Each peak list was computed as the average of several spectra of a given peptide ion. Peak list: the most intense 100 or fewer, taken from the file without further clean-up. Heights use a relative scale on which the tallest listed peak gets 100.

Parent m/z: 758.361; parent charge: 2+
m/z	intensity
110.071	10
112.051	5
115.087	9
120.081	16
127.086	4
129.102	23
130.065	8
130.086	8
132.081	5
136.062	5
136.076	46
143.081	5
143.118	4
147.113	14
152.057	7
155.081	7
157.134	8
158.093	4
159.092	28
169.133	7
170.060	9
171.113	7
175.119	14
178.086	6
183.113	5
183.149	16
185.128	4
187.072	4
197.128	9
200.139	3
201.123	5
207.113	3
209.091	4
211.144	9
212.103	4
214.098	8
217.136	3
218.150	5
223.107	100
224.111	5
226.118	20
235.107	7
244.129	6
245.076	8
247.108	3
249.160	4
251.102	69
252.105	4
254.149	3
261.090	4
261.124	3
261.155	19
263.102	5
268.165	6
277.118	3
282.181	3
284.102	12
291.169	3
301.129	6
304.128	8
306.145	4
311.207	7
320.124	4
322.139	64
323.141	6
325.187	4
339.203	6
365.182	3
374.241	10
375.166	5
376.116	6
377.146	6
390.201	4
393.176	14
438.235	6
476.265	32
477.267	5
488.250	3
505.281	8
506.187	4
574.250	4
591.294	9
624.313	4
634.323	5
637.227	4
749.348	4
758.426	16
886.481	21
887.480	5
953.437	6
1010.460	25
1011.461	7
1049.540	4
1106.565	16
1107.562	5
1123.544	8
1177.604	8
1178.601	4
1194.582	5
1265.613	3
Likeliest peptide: SYAALGGFDEMLNK (confidence 0.99)
Modified residues: none
Chemical formula: C67H102N16O22S
Calculated monoisotopic mass: 1514.7075 Da
Cleavages seen: 11 of 13
Peaks accounted for: 223.107 a2 | 251.102 b2 | 322.139 b3 | 136.076 imm(Y) | 1010.460 y9 | 129.102 y1-H2O | 261.155 y2 | 120.081 imm(F) | 147.113 y1 | 393.176 b4 | 374.241 y3 | 115.087 int(AA-CO) | 245.076 int(DE) | 130.086 y1-NH3 | 1123.544 y10 | 157.134 int(AL-CO) | 505.281 y4 | 304.128 b3-H2O | 1011.461 y9 M+1 | 235.107 int(YA) | 171.113 int(LG) | 377.146 int(GGFD) | 953.437 y8 | 376.116 int(DEM) | 244.129 y2-NH3 | 323.141 b3 M+1 | 224.111 a2 M+1 | 634.323 y5 | 375.166 b4-H2O | 263.102 int(FD) | 143.081 int(AA) | 1194.582 y11 | 143.118 int(LG-CO) | 252.105 b2 M+1 | 185.128 int(AL) | 749.348 y6 | 306.145 int(YAA) | 320.124 int(GFD) | 624.313 y12-H2O²⁺ | 261.090 int(EM) | 207.113 int(YA-CO) | 488.250 b5-H2O | 365.182 a4 | 1265.613 y12

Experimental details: The material is from Escherichia coli. Peptides were fragmented with HCD.